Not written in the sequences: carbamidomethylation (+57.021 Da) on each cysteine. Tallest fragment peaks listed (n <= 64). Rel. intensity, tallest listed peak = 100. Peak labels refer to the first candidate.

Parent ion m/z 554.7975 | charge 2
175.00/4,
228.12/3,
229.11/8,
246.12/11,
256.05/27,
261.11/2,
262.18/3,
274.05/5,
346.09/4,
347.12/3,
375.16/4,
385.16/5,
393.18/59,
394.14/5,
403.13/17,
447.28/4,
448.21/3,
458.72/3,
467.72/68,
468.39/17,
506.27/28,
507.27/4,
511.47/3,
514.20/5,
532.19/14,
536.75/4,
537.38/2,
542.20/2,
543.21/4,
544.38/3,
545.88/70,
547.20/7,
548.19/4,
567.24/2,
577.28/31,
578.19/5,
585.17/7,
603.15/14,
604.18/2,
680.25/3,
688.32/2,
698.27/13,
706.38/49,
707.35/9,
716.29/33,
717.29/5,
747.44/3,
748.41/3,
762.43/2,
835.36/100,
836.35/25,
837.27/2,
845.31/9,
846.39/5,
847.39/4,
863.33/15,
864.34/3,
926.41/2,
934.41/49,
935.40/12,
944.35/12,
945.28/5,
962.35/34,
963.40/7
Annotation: y3 at 393.18, y4 at 506.27, y5 at 577.28, y6 at 706.38, y7 at 835.36, y8 at 934.41, y8++ at 467.72, b2 at 175.00, b3 at 274.05, b4 at 403.13, b5 at 532.19, b6 at 603.15, b7 at 716.29, b8 at 863.33, b9 at 962.35, y2-H2O at 228.12, y2-NH3 at 229.11, b3-H2O at 256.05, b4-H2O at 385.16, b5-H2O at 514.20, b6-H2O at 585.17, b7-H2O at 698.27, b8-H2O at 845.31, b9-H2O at 944.35, y2 or a3 at 246.12, precursor-H2O++ at 545.88, y3 isotope at 394.14, y4 isotope at 507.27, y5 isotope at 578.19, b6 isotope at 604.18, y6 isotope at 707.35, b7 isotope at 717.29, y7 isotope at 836.35, b8-H2O isotope at 846.39, b8 isotope at 864.34, y8 isotope at 935.40, b9-H2O isotope at 945.28, b9 isotope at 963.40
What it could be:
1. SSVEEALFVK (prob. 0.99)
PTMs: none | Formula: C50H81N11O17 | Monoisotopic mass: 1107.5812 Da | Stretches of unproven order: none

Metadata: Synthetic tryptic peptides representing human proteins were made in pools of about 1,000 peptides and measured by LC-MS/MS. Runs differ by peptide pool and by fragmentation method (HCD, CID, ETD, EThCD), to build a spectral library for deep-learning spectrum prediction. Sample conditions: run type: standard; material: synthetic tryptic peptide pool. Tandem mass spectra were obtained on Orbitrap Fusion ETD by means of CID fragmentation. MS2 resolution: low (0.5 m/z tolerance). Sample: chemically synthesised peptides.